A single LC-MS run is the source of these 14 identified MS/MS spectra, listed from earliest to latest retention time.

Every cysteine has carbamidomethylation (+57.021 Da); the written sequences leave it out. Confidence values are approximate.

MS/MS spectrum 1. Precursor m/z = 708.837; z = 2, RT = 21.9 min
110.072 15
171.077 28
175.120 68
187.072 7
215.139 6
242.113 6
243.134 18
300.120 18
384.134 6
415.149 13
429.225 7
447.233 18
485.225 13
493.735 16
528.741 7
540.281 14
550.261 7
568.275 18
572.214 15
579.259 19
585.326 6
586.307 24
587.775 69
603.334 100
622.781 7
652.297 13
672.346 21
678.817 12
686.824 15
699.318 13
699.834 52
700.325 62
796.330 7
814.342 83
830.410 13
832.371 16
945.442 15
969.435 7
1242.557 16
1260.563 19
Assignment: IETSHMDGTNRR (confidence 0.99)
Bonds covered: 7 of 11 | Observed mass: 1415.659 Da | Residues the ladder does not order: T3-S4, G8-R11
Interpreted peaks:
y5: 603.334
b7: 814.342
y10²⁺: 587.775
y1: 175.120
parent-NH3²⁺: 700.325
parent-H2O²⁺: 699.834
y5-NH3: 586.307
y10-NH3²⁺: 579.259
b2: 243.134
b5: 568.275
y8²⁺: 493.735
b11: 1242.557
y7-NH3: 832.371
imm. H: 110.072
a5: 540.281
y8-NH3²⁺: 485.225
b6: 699.318
y11²⁺: 652.297
b5-H2O: 550.261
y9-NH3²⁺: 528.741
GTNR internal: 429.225
y8-NH3: 969.435
b7-H2O: 796.330
a2: 215.139
HMD internal: 384.134
y5-H2O: 585.326

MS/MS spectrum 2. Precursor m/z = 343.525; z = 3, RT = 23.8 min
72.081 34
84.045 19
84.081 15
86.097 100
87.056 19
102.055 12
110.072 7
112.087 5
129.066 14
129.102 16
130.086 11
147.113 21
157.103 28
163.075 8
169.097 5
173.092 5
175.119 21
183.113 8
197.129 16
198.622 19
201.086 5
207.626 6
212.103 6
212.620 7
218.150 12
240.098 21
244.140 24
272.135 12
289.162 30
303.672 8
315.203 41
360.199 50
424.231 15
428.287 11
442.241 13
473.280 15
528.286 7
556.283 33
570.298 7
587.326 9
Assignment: RSPTNLANR (confidence 0.99)
Bonds covered: 6 of 8 | Observed mass: 1027.553 Da | Residues the ladder does not order: R1-S2, P3-T4
Interpreted peaks:
imm. L/I: 86.097
y3: 360.199
b5: 556.283
y2: 289.162
b2: 244.140
y1: 175.119
imm. N: 87.056
y4: 473.280
b4-H2O: 424.231
b4: 442.241
y2-NH3: 272.135
y5: 587.326
b4-H2O²⁺: 212.620
y5-NH3: 570.298
a5: 528.286
imm. R-NH3: 112.087

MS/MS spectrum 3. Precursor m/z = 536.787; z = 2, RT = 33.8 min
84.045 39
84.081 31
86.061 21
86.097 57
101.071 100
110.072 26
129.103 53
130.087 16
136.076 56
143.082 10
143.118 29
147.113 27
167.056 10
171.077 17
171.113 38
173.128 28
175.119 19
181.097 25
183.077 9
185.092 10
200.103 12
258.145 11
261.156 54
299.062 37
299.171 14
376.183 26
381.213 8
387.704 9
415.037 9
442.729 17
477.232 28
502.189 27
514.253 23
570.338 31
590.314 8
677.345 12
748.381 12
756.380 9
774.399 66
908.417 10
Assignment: VAQPSITDNK (confidence 0.99)
Bonds covered: 8 of 9 | Observed mass: 1071.559 Da | Residues the ladder does not order: V1-A2
Interpreted peaks:
imm. Q: 101.071
y7: 774.399
imm. L/I: 86.097
y2: 261.156
y1-H2O: 129.103
imm. Q-NH3: 84.045
b2: 171.113
imm. K-NH3: 84.081
a2: 143.118
y4: 477.232
y1: 147.113
y3: 376.183
PSITD internal: 514.253
y8-H2O²⁺: 442.729
y1-NH3: 130.087
b3: 299.171
y6: 677.345
y7²⁺: 387.704
y5: 590.314

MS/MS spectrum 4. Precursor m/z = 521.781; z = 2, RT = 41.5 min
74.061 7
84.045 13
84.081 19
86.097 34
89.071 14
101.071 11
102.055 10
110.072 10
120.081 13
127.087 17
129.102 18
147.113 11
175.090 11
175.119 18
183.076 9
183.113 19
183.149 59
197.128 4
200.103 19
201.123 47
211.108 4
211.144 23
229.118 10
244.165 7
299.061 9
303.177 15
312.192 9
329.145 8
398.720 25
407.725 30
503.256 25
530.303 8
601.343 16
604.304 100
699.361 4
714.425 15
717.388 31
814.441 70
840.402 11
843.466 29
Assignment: EVPLTAEQR (confidence 0.99)
Bonds covered: 6 of 8 | Observed mass: 1041.547 Da | Residues the ladder does not order: E1-V2, A6-E7
Interpreted peaks:
y5: 604.304
y7: 814.441
PL-CO internal: 183.149
a2: 201.123
imm. L/I: 86.097
y6: 717.388
y7²⁺: 407.725
y4: 503.256
y7-H2O²⁺: 398.720
PL internal: 211.144
y1: 175.119
y2: 303.177
imm. E-H2O: 84.045
imm. Q: 101.071
a1: 102.055
b2: 229.118
PLT internal: 312.192
AEQ internal: 329.145
imm. T: 74.061
b2-H2O: 211.108
VP internal: 197.128

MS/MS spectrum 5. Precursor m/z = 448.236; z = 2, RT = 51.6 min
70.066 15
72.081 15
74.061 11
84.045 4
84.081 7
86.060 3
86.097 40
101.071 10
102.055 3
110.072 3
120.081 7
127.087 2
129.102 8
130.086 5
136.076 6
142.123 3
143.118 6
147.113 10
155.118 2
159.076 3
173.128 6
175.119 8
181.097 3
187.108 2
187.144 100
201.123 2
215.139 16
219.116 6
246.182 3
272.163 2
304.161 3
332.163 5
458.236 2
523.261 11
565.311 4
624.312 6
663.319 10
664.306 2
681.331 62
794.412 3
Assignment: TLGTGSFGR (confidence 0.99)
Bonds covered: 5 of 8 | Observed mass: 894.457 Da | Residues the ladder does not order: G5-G8
Interpreted peaks:
a2: 187.144
y7: 681.331
imm. L/I: 86.097
b2: 215.139
a1: 74.061
y5: 523.261
y7-H2O: 663.319
y1: 175.119
imm. F: 120.081
y6: 624.312
y7-H2O²⁺: 332.163
GT internal: 159.076
y8: 794.412
b3: 272.163
y7-NH3: 664.306

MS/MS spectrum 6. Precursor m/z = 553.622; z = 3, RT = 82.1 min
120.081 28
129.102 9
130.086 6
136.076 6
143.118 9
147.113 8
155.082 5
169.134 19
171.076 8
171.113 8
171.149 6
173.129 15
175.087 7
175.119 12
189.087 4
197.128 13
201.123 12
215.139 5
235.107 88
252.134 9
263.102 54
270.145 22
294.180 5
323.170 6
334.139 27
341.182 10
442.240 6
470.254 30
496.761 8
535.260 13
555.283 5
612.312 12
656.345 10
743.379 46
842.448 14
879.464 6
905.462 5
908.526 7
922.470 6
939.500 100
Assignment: DFAVSTVPVSGSSHLR (confidence 0.90)
Bonds covered: 7 of 15 | Observed mass: 1657.844 Da | Residues the ladder does not order: D1-F2, V4-V7, G11-L15
Interpreted peaks:
y9: 939.500
a2: 235.107
b2: 263.102
y7: 743.379
y9²⁺: 470.254
imm. F: 120.081
b3: 334.139
VP-CO internal: 169.134
TV-CO internal: 173.129
y8: 842.448
VP internal: 197.128
y1: 175.119
TV internal: 201.123
PVSG internal: 341.182
y6: 656.345
AV-CO internal: 143.118
ST-H2O internal: 171.076
AV internal: 171.113
y9-NH3: 922.470
ST internal: 189.087

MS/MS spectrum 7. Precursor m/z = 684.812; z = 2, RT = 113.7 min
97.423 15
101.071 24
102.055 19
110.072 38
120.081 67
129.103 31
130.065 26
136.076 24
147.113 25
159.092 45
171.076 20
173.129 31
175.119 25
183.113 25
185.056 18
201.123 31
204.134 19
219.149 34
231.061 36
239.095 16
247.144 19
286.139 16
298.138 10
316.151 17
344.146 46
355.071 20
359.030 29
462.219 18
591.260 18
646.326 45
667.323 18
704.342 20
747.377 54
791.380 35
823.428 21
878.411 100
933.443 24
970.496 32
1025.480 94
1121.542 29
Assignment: DDIFSSLEEEGK (confidence 0.99)
Bonds covered: 9 of 11 | Observed mass: 1367.609 Da | Residues the ladder does not order: none
Interpreted peaks:
y8: 878.411
y9: 1025.480
imm. F: 120.081
b3: 344.146
b2: 231.061
y7: 791.380
y1-H2O: 129.103
SL internal: 201.123
SL-CO internal: 173.129
y10-NH3: 1121.542
SL-H2O internal: 183.113
y1: 147.113
y6: 704.342
y2: 204.134
imm. E: 102.055
y5: 591.260
y4: 462.219
a3: 316.151

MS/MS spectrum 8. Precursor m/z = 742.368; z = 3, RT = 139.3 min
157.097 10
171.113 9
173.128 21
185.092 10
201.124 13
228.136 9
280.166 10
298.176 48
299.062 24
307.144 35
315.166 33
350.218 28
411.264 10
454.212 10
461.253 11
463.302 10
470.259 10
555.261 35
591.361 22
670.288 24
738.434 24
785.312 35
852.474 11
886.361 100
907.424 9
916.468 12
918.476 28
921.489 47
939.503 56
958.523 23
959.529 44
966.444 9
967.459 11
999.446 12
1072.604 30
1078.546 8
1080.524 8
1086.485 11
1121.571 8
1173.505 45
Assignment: VIHLQFNSISSLTDDTFCK (confidence 0.99)
Bonds covered: 15 of 18 | Observed mass: 2224.082 Da | Residues the ladder does not order: V1-H3, C18-K19
Interpreted peaks:
y7: 886.361
b8: 939.503
b8-H2O: 921.489
y10: 1173.505
y2: 307.144
y4: 555.261
y6: 785.312
NSI internal: 315.166
b3: 350.218
y5: 670.288
b6: 738.434
b5: 591.361
SI-CO internal: 173.128
SI internal: 201.124
y8: 999.446
y9: 1086.485
b7: 852.474
b8-H2O²⁺: 461.253
b4: 463.302
b8²⁺: 470.259
y3: 454.212

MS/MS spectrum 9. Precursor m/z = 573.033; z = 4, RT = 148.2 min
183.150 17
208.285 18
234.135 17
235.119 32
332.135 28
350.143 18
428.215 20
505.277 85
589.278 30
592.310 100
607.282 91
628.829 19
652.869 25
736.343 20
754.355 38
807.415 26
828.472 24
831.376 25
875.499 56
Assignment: HPDLSGFFDNHFGLISPNFK (confidence 0.90)
Bonds covered: 7 of 19 | Observed mass: 2288.103 Da | Residues the ladder does not order: H1-P2, L4-G6, F8-F12, G13-I15, P17-K20
Interpreted peaks:
y5: 592.310
b6: 607.282
y4: 505.277
y8: 875.499
b7: 754.355
b2: 235.119
b6-H2O: 589.278
b3-H2O: 332.135
b7-H2O: 736.343
y11-NH3²⁺: 628.829
b3: 350.143

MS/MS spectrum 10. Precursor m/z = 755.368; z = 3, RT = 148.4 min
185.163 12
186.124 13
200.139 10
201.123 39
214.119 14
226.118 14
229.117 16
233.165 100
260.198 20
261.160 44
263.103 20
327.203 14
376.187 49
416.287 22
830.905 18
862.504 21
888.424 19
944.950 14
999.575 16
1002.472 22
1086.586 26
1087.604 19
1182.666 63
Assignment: IFDLDGDECLSHGEFLGVLK (confidence 0.90)
Bonds covered: 8 of 19 | Observed mass: 2263.082 Da | Residues the ladder does not order: I1-F2, G6-L10, S11-H12, G13-L16, G17-V18, L19-K20
Interpreted peaks:
a2: 233.165
b3: 376.187
b2: 261.160
LS internal: 201.123
y10: 1086.586
y18²⁺: 1002.472
y4: 416.287
y8: 862.504
y2: 260.198
FD internal: 263.103
y16²⁺: 888.424
y15²⁺: 830.905
DL internal: 229.117

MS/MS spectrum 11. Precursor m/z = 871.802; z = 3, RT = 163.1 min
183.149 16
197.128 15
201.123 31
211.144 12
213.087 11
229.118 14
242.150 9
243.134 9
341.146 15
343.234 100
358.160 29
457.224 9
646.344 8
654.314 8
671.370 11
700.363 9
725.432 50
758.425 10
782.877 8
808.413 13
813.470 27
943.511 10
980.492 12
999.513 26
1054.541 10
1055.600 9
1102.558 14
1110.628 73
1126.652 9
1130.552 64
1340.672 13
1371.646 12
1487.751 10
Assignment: SRDIEVLEGMPLFAELSGNLVPVK (confidence 0.90)
Bonds covered: 8 of 23 | Observed mass: 2612.384 Da | Residues the ladder does not order: S1-V6, L7-G9, P11-L12, E15-L16, S17-V21, P22-K24
Interpreted peaks:
y3: 343.234
b10: 1130.552
DIE internal: 358.160
y8: 813.470
b9: 999.513
a10: 1102.558
b12: 1340.672
b13: 1487.751
y10: 1055.600
b6: 700.363
y11: 1126.652

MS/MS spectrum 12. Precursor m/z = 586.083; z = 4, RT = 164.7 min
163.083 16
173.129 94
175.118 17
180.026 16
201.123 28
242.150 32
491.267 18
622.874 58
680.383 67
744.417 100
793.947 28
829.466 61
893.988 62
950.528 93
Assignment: LQTVLEAVQDLLRPHGWPLR (confidence 0.90)
Bonds covered: 9 of 19 | Observed mass: 2340.303 Da | Residues the ladder does not order: L1-Q2, T3-V4, L11-L19
Interpreted peaks:
y12²⁺: 744.417
TV-CO internal: 173.129
y16²⁺: 950.528
y11²⁺: 680.383
y15²⁺: 893.988
y14²⁺: 829.466
y10²⁺: 622.874
b2: 242.150
y13²⁺: 793.947
TV internal: 201.123
y1: 175.118

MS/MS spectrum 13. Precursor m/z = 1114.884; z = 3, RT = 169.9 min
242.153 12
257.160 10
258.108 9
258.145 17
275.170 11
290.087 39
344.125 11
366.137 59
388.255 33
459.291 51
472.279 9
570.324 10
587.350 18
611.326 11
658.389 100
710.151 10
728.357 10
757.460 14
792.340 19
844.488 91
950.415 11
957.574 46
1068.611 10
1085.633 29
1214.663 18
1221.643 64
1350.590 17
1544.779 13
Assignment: LGMPDMFSATLADFTSLSDQEQLSVAQALQK (confidence 0.90)
Bonds covered: 14 of 30 | Observed mass: 3341.630 Da | Residues the ladder does not order: L1-F7, S8-A9, T10-D13, F14-L17, S18-Q20, Q30-K31
Interpreted peaks:
y6: 658.389
y8: 844.488
y4: 459.291
y9: 957.574
y3: 388.255
y10: 1085.633
b7: 792.340
y5: 587.350
y11: 1214.663
b13: 1350.590
y2-NH3: 258.145
y7: 757.460
y14: 1544.779
y2: 275.170
MPD internal: 344.125
b9: 950.415
y10-NH3: 1068.611
y2-H2O: 257.160
y5-NH3: 570.324
QE internal: 258.108

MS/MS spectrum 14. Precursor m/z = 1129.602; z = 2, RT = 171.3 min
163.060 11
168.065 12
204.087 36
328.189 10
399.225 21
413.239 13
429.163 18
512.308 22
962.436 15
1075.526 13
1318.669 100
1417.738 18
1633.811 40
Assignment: ALVDILSEVPESMFQEILPK (confidence 0.90)
Bonds covered: 5 of 19 | Observed mass: 2257.189 Da | Residues the ladder does not order: A1-D4, S7-E8, P10-K20
Interpreted peaks:
y11: 1318.669
y14: 1633.811
b5: 512.308
b4: 399.225
y12: 1417.738
LVD internal: 328.189

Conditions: The sample was taken from Mus musculus. Sample details: material: inferior vena cava tissue; time: postoperative day 7. The protease here was trypsin. The measurements were made on Q Exactive HF.